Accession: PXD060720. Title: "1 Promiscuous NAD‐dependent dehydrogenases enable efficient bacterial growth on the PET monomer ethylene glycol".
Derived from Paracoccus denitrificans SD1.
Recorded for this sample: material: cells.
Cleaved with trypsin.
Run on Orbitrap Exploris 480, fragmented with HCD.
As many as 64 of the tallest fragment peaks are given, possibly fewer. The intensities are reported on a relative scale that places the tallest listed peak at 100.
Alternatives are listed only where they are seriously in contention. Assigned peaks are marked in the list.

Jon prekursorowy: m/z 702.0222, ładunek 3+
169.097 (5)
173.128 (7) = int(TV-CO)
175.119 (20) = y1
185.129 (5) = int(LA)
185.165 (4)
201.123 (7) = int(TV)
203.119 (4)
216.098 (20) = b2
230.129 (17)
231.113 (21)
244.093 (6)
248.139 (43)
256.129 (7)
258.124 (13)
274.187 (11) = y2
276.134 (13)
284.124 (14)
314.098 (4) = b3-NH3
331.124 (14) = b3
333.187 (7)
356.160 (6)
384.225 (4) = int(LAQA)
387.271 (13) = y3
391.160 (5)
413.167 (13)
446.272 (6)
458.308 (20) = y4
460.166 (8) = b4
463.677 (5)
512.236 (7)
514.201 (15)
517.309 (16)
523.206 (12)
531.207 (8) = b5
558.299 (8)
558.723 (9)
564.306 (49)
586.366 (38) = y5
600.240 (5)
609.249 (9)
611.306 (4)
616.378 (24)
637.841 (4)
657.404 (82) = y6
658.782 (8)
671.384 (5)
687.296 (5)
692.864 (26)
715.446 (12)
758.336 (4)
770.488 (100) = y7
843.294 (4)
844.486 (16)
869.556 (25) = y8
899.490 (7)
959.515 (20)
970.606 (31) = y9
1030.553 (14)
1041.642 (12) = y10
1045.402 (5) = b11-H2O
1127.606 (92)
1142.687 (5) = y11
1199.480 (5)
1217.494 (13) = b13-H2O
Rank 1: TNDEAGDGTTTATVLAQAIVR
Certainty: 99%
PTMs: none; Chemical formula: C86H146N26O35; Theoretical neutral mass: 2103.0444 Da; Mass error: +0.2 ppm; Backbone bonds with an ion: 15 of 20; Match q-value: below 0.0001; Protein's organism: Paracoccus denitrificans
Probable second peptide in the scan: NEFLDILPASQR, 2+, precursor 701.87. Ions: b2 244.093, b3 391.160, y5 558.299, y6 671.384, y8 899.490